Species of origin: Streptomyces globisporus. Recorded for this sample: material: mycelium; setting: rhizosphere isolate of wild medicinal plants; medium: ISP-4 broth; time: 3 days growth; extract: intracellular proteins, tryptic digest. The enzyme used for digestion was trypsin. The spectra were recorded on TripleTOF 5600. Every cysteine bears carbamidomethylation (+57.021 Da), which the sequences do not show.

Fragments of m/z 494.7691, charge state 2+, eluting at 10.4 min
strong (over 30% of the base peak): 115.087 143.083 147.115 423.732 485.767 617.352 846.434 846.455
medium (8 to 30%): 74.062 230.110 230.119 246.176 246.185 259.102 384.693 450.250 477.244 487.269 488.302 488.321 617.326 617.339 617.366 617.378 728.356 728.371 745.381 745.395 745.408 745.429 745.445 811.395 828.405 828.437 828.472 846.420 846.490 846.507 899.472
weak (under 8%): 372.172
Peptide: AATQEEIVK
Probability: 0.99
Mods: none
Calculated monoisotopic mass: 987.5237 Da
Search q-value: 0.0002
Precursor neutral mass: 987.524 Da
Fragment matches: 115.087 is a(2), 143.083 is b(2), 147.115 is y(1), 246.185 is y(2), 423.732 is y(7)^2, 450.250 is y(8)-H2O^2, 485.767 is precursor-H2O^2, 488.302 is y(4), 617.352 is y(5), 728.371 is y(6)-NH3, 745.408 is y(6), 828.437 is y(7)-H2O, 846.455 is y(7), 899.472 is y(8)-H2O